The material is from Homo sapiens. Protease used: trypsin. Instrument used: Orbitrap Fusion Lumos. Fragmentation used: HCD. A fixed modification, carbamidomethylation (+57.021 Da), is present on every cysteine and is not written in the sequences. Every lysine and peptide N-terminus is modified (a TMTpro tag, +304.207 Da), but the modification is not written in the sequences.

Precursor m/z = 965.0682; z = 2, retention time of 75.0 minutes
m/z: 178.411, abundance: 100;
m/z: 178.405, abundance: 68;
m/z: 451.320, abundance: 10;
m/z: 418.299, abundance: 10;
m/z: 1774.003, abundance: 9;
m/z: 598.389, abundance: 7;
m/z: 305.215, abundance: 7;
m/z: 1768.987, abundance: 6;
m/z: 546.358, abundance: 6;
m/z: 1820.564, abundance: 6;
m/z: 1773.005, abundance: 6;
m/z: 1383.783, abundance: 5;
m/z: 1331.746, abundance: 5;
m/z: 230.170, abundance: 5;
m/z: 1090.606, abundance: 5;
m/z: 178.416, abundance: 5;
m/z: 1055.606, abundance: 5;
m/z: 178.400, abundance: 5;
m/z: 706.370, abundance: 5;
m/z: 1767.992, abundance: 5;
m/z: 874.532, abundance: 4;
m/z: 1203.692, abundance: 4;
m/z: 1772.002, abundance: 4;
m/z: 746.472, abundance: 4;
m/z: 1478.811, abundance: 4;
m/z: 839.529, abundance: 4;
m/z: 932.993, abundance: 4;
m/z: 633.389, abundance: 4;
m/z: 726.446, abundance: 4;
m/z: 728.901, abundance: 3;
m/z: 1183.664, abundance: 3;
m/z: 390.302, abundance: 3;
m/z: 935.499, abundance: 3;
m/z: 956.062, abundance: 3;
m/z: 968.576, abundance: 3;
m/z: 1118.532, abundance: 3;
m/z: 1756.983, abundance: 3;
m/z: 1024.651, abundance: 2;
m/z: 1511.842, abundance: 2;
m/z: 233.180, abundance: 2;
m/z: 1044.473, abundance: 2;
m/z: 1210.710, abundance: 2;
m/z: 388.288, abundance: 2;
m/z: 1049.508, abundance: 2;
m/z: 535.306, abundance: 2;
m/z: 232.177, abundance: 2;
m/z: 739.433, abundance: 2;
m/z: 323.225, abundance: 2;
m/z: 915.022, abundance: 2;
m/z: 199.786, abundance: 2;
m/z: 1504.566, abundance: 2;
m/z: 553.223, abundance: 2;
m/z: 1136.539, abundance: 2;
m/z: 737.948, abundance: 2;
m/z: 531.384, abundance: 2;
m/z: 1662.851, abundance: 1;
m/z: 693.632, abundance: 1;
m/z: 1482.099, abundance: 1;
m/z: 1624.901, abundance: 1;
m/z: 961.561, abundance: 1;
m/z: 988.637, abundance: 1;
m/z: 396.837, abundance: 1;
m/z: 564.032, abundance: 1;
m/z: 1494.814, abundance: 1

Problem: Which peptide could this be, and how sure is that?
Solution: LQSLQSELQFK
Conf.: 0.99

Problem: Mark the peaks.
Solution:
m/z 305.22: intact tag
m/z 390.30: a1
m/z 418.30: b1
m/z 451.32: y1
m/z 546.36: b2
m/z 598.39: y2
m/z 633.39: b3
m/z 726.45: y3
m/z 746.47: b4
m/z 839.53: y4
m/z 874.53: b5
m/z 956.06: parent-H2O++
m/z 961.56: b6
m/z 968.58: y5
m/z 1055.61: y6
m/z 1090.61: b7
m/z 1183.66: y7
m/z 1203.69: b8
m/z 1331.75: b9
m/z 1383.78: y9
m/z 1478.81: b10
m/z 1494.81: y10-NH3
m/z 1511.84: y10

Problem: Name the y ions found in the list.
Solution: y1, y2, y3, y4, y5, y6, y7, y9 and y10.

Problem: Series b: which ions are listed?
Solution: b1, b2, b3, b4, b5, b6, b7, b8, b9 and b10.

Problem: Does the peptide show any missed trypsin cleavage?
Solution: None were missed.